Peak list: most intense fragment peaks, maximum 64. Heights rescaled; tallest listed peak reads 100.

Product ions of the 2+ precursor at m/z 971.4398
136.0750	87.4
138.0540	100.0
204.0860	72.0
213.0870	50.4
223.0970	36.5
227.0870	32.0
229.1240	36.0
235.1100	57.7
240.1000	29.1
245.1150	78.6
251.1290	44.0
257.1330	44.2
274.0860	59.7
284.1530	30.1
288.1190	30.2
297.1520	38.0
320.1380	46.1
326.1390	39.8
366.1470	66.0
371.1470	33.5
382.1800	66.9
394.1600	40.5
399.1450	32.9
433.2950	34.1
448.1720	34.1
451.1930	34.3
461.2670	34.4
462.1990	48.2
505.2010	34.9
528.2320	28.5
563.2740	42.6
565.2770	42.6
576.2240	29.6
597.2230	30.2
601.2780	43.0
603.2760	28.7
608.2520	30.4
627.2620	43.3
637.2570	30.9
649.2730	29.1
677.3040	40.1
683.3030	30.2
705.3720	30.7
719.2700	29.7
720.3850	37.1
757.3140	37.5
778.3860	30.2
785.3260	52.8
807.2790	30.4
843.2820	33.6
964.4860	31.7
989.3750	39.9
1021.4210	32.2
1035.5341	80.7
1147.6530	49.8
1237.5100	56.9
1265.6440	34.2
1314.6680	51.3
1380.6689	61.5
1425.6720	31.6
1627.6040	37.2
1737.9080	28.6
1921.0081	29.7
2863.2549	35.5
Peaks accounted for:
245.1150: y2+ +PE
382.1800: y3+ +H
705.3720: y6+ +PLL
964.4860: y9+ +GCV
1035.5341: y10+ +A
1265.6440: y12+ +TE
1380.6689: y13+ +D
399.1450: b4+
1237.5100: b12+
505.2010: int PDEY
136.0750: immonium Y
Sequence: GPDEYDTEAGCVPLLHPE (90%)
Formula: C84H124N20O31S | Matched intensity: 22% | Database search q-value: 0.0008 | Taxon: Homo sapiens

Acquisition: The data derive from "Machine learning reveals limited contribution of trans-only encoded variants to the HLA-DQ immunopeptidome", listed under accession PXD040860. Species of origin: Homo sapiens. Recorded for this sample: run type: fraction series; strain: IHW09075; material: HLA-homozygous B lymphoblastoid cells; medium: RPMI with 15% fetal bovine serum and sodium pyruvate; extract: HLA-DQ-bound peptides (SPVL3 antibody affinity eluate); fraction: RP-HPLC fraction 22. No protease digestion was performed before the peptides were measured. Instrument = TripleTOF 5600.